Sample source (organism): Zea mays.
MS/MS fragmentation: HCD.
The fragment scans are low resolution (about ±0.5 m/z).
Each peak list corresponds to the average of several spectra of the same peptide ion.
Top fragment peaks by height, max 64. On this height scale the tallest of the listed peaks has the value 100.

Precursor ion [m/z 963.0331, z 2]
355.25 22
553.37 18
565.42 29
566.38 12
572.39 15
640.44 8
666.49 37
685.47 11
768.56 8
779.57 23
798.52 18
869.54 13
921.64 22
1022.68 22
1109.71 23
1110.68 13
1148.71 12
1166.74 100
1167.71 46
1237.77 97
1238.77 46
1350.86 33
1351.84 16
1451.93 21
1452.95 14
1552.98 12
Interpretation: TAVTTTLAGSTAALTTLFGK (0.99)
Modifications: none | Molecular formula: C85H145N21O29 | Calculated mass: 1924.0517 Da | Explained intensity: 89% | Order taken from the database: T1-T4, T16-K20
Marked peaks:
y5	565.42
y6	666.49
y7	779.57
y9	921.64
y10	1022.68
y11	1109.71
y12	1166.74
y13	1237.77
y14	1350.86
y15	1451.93
y16	1552.98
y12-H2O	1148.71
b4-H2O	355.25
b9-H2O	798.52
y5 iso1	566.38
y11 iso1	1110.68
y12 iso1	1167.71
y13 iso1	1238.77
y14 iso1	1351.84
y15 iso1	1452.95